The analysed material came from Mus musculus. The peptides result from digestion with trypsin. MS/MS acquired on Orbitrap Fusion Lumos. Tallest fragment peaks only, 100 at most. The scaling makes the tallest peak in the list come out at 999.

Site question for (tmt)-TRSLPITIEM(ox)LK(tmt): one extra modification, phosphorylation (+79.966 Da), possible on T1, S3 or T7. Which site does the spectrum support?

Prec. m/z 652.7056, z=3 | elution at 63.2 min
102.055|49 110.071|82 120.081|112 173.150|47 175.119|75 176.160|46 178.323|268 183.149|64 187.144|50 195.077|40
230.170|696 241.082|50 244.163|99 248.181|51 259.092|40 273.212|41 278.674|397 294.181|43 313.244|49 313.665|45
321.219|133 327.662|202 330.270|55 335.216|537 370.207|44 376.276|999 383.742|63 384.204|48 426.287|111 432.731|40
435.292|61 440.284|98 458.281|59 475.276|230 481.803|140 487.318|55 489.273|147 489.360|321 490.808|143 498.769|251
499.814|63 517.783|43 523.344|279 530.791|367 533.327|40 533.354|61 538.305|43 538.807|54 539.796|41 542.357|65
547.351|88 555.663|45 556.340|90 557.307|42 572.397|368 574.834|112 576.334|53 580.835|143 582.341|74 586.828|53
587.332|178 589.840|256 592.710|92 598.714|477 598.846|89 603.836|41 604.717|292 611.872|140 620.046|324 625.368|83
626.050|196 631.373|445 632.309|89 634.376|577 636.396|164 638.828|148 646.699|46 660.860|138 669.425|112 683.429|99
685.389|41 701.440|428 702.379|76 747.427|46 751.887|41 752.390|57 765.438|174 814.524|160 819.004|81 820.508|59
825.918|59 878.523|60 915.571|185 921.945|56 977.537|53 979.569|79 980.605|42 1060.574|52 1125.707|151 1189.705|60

Take b2++ at 244.163 and b2 at 487.318: this evidence fits S3 and not T1. ion(s): b3++ at 327.662, b6++ at 489.273 and y6 at 979.569 | fits: S3 | does not fit: T7. S3 bears the modification, and the peptide is (tmt)-TRS(ph)LPITIEM(ox)LK(tmt).

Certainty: 0.99
Fragment matches: 102.055: E immonium, 230.170: whole tag, 244.163: b2++, 278.674: b3-H3PO4++, 327.662: b3++, 335.216: b4-H3PO4++, 376.276: y1, 383.742: b5-H3PO4++, 384.204: b4++, 432.731: b5++, 440.284: b6-H3PO4++, 487.318: b2, 489.273: b6++, 489.360: y2, 490.808: b7-H3PO4++, 530.791: b7-H2O++, 539.796: b7++, 547.351: b8-H3PO4++, 556.340: b3-H3PO4, 572.397: y3-CH4SO, 587.332: b8-H2O++, 611.872: b9-H3PO4++, 620.046: parent-H3PO4+++, 631.373: parent-CH4SO+++, 636.396: y3, 646.699: parent-H2O+++, 660.860: b9++, 669.425: b4-H3PO4, 685.389: b10-H3PO4++, 701.440: y4-CH4SO, 747.427: y4-H2O, 765.438: y4, 814.524: y5-CH4SO, 878.523: y5, 915.571: y6-CH4SO, 977.537: b6, 979.569: y6, 980.605: b7-H3PO4, 1060.574: b7-H2O, 1125.707: y8-CH4SO, 1189.705: y8